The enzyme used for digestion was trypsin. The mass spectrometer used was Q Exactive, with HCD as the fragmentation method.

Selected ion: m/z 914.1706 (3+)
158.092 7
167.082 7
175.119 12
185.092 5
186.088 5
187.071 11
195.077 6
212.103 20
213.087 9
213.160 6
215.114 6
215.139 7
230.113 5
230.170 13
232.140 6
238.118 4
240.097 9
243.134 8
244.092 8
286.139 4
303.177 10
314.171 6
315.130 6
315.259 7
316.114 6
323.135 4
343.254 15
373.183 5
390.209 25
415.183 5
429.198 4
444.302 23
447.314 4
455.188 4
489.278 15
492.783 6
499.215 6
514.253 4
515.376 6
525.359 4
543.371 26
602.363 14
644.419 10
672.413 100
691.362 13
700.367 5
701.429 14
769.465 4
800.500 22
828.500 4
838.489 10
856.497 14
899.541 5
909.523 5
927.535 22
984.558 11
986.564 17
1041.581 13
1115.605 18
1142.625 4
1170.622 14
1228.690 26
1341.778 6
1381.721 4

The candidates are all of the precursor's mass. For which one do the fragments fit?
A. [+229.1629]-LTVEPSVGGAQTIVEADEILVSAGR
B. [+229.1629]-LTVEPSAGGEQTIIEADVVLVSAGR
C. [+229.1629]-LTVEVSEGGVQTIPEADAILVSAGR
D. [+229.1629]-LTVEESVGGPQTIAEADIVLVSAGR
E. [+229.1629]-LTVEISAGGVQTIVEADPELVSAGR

B

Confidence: 99%
Fragment ions: y1-NH3 (158.092), int(PS-H2O) (167.082), y1 (175.119), int(PS) (185.092), int(AGG) (186.088), int(GE) (187.071), int(QT-H2O) (212.103), int(VL) (213.160), y2-NH3 (215.114), int(TI) (215.139), int(QT) (230.113), whole tag (230.170), y2 (232.140), int(IE) (243.134), int(GGE) (244.092), int(ADV) (286.139), y3 (303.177), int(IEA) (314.171), int(GEQ) (315.130), a1 (315.259), int(EAD) (316.114), b1 (343.254), y4-NH3 (373.183), y4 (390.209), int(EADV) (415.183), int(IEAD) (429.198), b2 (444.302), y5 (489.278), int(PSAGGE) (499.215), a3 (515.376), b3-H2O (525.359), b3 (543.371), y6 (602.363), a4 (644.419), b4 (672.413), y7 (701.429), b5 (769.465), y8 (800.500), a6 (828.500), b6-H2O (838.489), b6 (856.497), a7 (899.541), b7-H2O (909.523), b7 (927.535), b8 (984.558), y10 (986.564), b9 (1041.581), y11 (1115.605), a10 (1142.625), b10 (1170.622), y12 (1228.690), y13 (1341.778), b12-H2O (1381.721)